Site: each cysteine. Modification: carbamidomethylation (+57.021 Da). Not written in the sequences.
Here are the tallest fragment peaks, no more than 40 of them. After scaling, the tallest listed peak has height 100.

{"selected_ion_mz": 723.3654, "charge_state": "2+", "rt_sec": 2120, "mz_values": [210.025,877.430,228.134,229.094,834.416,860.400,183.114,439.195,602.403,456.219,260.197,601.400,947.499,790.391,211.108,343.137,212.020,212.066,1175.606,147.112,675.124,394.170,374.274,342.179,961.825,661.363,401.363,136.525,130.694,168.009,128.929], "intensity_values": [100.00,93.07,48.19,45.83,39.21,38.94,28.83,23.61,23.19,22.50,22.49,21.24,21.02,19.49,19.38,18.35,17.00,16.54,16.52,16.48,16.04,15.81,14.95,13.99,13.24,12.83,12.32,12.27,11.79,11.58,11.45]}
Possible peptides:
* INNNLSEEDR(cit)LK | 90%
Molecular formula: C59H100N18O24
Calculated monoisotopic mass: 1444.7158 Da
Mass error: +0.3 ppm
Explained intensity: 50%
Cleavages seen: 8 of 11
Residues the ladder does not order: I1-N2, E8-R10
Explained peaks:
y1: 147.112
b2-NH3: 211.108
b2: 228.134
int(NN): 229.094
y2: 260.197
b3: 342.179
int(NNN): 343.137
b4-NH3: 439.195
b4: 456.219
y5: 661.363
y6: 790.391
y7-NH3: 860.400
y7: 877.430

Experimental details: Protease for the digest: trypsin. Fragment spectra were generated by HCD and measured on Q Exactive.